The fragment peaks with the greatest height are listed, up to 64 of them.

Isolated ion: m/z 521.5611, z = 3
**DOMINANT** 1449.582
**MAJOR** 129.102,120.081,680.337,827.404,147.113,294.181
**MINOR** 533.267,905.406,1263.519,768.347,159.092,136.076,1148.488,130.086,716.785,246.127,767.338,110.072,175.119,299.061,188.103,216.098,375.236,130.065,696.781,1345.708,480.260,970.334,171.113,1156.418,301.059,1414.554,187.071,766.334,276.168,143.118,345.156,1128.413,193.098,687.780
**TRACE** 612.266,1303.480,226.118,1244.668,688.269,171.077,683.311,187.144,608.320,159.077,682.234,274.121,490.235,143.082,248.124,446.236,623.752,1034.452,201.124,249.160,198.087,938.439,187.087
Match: LGEDNEHC(+57.02)QWFK
Match probability: 99%
Other possibilities: none found
Formula: C68H95N19O22S
Precursor error: -0.3 ppm
Explained intensity: 57%
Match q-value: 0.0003
Protein's organism: Nematostella vectensis
Observed mass: 1561.661 Da
Peak assignments: 110.072 H immonium; 120.081 F immonium; 129.102 y1-H2O; 130.086 y1-NH3; 143.118 a2; 147.113 y1; 159.077 internal GE-CO; 159.092 W immonium; 171.113 b2; 187.071 internal GE; 276.168 y2-H2O; 294.181 y2; 480.260 y3; 608.320 y4; 623.752 y9-NH3^2; 687.780 y10-H2O^2; 688.269 y10-NH3^2; 696.781 y10^2; 716.785 y11-NH3^2; 768.347 y5; 905.406 y6; 1034.452 y7; 1148.488 y8; 1263.519 y9; 1449.582 y11

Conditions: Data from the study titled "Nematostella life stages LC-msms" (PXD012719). The sample derives from Nematostella vectensis. Digestion protease: trypsin. Data acquired on Q Exactive. Where isotope peaks gave a fragment's charge, it was converted to its singly charged m/z.